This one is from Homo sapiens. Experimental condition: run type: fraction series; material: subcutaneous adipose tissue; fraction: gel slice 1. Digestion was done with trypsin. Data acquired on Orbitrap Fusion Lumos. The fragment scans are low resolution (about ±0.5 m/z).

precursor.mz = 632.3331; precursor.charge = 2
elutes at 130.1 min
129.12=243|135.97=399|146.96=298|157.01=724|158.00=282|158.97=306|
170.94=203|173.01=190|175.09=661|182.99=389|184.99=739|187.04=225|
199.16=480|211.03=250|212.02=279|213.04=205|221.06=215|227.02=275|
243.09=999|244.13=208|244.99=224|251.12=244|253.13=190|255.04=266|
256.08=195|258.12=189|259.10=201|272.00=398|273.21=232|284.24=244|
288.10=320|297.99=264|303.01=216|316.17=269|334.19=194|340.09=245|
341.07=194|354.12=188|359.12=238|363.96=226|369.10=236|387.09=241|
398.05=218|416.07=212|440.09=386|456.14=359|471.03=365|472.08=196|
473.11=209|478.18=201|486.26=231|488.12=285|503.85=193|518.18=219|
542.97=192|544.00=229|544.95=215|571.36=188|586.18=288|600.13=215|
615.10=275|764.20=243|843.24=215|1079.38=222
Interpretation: ALSIDFEEALR - firm
Modifications: none | Formula: C56H90N14O19 | Calculated mass: 1262.6507 Da | Precursor mass error: +0.8 ppm | Share of listed intensity explained: 24% | Backbone bonds with an ion: 8 of 10 | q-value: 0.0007 | Neutral mass: 1262.652 Da
What each peak is: 157.01 = a2+ or y1-H2O+, 175.09 = y1+, 184.99 = b2+, 272.00 = b3+, 288.10 = y2+, 359.12 = y3+, 440.09 = y7++, 488.12 = y4+, 600.13 = y5-NH3+, 764.20 = y6+, 1079.38 = y9+